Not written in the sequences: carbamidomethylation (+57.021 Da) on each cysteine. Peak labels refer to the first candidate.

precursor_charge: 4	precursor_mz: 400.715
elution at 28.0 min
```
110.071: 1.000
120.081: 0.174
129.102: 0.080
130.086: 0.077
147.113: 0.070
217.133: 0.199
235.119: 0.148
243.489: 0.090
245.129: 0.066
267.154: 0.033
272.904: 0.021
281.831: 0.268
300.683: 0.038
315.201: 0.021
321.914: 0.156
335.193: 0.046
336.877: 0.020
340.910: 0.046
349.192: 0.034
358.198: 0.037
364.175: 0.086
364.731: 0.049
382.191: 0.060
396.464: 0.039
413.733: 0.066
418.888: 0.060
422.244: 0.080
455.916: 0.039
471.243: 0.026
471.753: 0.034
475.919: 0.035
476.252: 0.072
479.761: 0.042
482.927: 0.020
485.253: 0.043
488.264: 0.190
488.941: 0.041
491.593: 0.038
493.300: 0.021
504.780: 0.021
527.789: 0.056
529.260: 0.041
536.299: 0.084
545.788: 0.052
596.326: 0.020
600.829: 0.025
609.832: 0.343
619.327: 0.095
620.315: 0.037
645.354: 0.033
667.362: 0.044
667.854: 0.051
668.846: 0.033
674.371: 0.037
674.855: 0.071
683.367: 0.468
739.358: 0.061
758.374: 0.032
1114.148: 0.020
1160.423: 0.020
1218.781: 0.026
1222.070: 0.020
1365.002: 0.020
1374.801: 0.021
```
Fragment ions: 147.11 y1 | 315.20 y3 | 364.73 y6 2+ | 243.49 y6 3+ | 422.24 y7 2+ | 281.83 y7 3+ | 479.76 y8 2+ | 536.30 y9 2+ | 609.83 y10 2+ | 683.37 y11 2+ | 455.92 y11 3+ | 488.26 y12 3+ | 235.12 b2 | 382.19 b3 | 529.26 b4 | 485.25 b12 3+ | 129.10 y1-H2O | 130.09 y1-NH3 | 413.73 y7-NH3 2+ | 471.24 y8-NH3 2+ | 527.79 y9-NH3 2+ | 600.83 y10-H2O 2+ | 674.86 y11-NH3 2+ | 364.18 b3-H2O | 739.36 b6-H2O | 217.13 internal PF-CO | 245.13 internal PF | 110.07 H immonium | 120.08 F immonium
Possible peptides:
#1 HPFFLDDRRTPAK (high, 99%)
Modifications: none | Protein match: Acid ceramidase (ASAH1, Q13510) | Residues: 326-338 | Precursor neutral mass: 1598.831 Da

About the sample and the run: The sample was prepared from Homo sapiens. The protease used was trypsin. The fragments were produced by HCD.